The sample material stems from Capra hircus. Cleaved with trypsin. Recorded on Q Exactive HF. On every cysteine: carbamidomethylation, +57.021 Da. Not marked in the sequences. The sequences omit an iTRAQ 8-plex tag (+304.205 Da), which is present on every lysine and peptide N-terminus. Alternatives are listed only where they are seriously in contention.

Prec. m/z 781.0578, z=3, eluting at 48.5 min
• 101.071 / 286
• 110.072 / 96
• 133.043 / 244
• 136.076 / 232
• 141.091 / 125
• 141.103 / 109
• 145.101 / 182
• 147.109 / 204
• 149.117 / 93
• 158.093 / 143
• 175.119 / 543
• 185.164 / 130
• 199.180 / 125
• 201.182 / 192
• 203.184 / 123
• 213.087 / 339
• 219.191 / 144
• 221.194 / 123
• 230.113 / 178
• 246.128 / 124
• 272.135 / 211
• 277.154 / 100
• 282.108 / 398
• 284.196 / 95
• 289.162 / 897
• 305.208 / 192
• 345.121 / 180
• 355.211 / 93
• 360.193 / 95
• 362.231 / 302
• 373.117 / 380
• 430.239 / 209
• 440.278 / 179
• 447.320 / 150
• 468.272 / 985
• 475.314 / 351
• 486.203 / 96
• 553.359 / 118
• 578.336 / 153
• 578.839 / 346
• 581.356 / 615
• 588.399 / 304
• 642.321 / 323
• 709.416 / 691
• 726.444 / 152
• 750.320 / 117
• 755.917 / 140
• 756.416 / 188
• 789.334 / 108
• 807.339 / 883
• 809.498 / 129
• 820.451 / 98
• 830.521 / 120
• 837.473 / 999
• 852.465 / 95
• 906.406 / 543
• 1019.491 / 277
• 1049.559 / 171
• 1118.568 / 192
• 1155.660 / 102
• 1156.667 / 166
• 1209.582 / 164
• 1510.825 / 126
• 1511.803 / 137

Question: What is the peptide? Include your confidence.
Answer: YLQQPDCLLVGTNMDNR
Certainty: 0.99

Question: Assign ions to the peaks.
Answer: imm(Q) at 101.07, imm(C(cam)) at 133.04, imm(Y) at 136.08, y1-NH3 at 158.09, y1 at 175.12, int PD at 213.09, y2-NH3 at 272.14, y2 at 289.16, int PDC at 373.12, a1 at 440.28, b1 at 468.27, int PDCL at 486.20, a2 at 553.36, b2 at 581.36, b3 at 709.42, y6 at 750.32, y7-H2O at 789.33, y7 at 807.34, b4-NH3 at 820.45, b4 at 837.47, y8 at 906.41, y9 at 1019.49, b6 at 1049.56, b7 at 1209.58

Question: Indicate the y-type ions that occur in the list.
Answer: y1, y2, y6, y7, y8 and y9.